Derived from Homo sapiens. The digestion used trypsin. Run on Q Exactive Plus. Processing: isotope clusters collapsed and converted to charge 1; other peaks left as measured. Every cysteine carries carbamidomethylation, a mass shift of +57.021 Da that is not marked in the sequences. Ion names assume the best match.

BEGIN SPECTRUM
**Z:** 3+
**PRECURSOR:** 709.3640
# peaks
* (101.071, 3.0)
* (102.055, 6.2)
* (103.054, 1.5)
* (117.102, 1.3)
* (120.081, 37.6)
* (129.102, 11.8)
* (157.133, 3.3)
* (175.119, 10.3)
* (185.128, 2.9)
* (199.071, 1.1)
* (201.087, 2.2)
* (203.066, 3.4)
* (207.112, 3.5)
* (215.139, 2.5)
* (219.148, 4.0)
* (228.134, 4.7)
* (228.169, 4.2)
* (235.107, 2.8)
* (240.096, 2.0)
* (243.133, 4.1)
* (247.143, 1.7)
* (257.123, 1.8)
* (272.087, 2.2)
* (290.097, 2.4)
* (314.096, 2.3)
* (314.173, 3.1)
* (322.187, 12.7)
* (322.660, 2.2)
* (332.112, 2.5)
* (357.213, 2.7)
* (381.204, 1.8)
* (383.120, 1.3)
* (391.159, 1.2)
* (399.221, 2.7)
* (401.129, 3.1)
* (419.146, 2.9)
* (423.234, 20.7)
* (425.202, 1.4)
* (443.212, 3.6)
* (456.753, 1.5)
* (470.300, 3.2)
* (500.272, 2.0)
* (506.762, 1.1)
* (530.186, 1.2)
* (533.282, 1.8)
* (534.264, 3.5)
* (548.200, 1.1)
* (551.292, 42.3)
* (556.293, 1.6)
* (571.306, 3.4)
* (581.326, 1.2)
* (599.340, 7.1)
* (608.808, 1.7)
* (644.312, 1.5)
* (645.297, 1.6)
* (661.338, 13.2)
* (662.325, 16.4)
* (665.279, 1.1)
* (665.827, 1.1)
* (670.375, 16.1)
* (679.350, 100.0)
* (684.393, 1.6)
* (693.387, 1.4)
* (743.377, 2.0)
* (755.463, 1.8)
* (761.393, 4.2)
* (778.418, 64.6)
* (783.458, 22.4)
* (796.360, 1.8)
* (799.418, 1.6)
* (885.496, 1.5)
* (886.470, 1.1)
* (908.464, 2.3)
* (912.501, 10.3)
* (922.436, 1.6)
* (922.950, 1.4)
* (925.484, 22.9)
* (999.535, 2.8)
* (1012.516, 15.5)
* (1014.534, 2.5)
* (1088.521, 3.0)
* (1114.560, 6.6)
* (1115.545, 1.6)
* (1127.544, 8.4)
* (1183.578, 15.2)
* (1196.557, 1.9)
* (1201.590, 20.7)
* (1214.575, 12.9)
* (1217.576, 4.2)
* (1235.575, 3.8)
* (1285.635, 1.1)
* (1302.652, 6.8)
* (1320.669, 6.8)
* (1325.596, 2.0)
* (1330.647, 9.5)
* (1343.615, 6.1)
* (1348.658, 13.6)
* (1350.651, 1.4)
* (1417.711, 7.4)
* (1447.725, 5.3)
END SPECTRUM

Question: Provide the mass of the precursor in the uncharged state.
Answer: Result 2125.070 Da; calc: (m/z − 1.00728) × 3.

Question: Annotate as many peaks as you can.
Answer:
m/z 101.071: imm(Q)
m/z 102.055: imm(E)
m/z 120.081: imm(F)
m/z 157.133: int. AI-28
m/z 175.119: y1
m/z 185.128: int. AI
m/z 201.087: int. EA
m/z 203.066: int. SD
m/z 207.112: int. SF-28
m/z 215.139: int. EI-28
m/z 219.148: int. FV-28
m/z 228.134: int. VQ
m/z 228.169: b2
m/z 235.107: int. SF
m/z 243.133: int. EI
m/z 247.143: int. FV
m/z 257.123: int. QQ
m/z 272.087: int. SDS-18
m/z 290.097: int. SDS
m/z 314.173: int. IEA
m/z 322.187: y2
m/z 357.213: b3
m/z 381.204: y6-17^2+
m/z 423.234: y3
m/z 443.212: int. EIEA
m/z 456.753: b8^2+
m/z 470.300: b4
m/z 500.272: b9^2+
m/z 506.762: y8^2+
m/z 533.282: y4-18
m/z 534.264: y4-17
m/z 551.292: y4
m/z 581.326: b5-18
m/z 599.340: b5
m/z 661.338: y5-18
m/z 662.325: y5-17
m/z 665.827: b12-18^2+
m/z 670.375: b6
m/z 679.350: y5
m/z 755.463: a7
m/z 761.393: y6-17
m/z 778.418: y6
m/z 783.458: b7
m/z 908.464: y7-17
m/z 912.501: b8
m/z 925.484: y7
m/z 999.535: b9
m/z 1012.516: y8
m/z 1114.560: b10
m/z 1127.544: y9
m/z 1183.578: b11-18
m/z 1196.557: y10-18
m/z 1201.590: b11
m/z 1214.575: y10
m/z 1320.669: a12
m/z 1325.596: y11-18
m/z 1330.647: b12-18
m/z 1343.615: y11
m/z 1348.658: b12
m/z 1447.725: b13

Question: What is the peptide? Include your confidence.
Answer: VKEIEAIESDSFVQQTFR
Estimated probability: 95%

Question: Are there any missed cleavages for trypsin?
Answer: No cut occurred after K2, so the count is 1.

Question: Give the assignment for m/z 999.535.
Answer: m/z 999.535, ion b9, the first 9 residues (VKEIEAIES), charge 1+.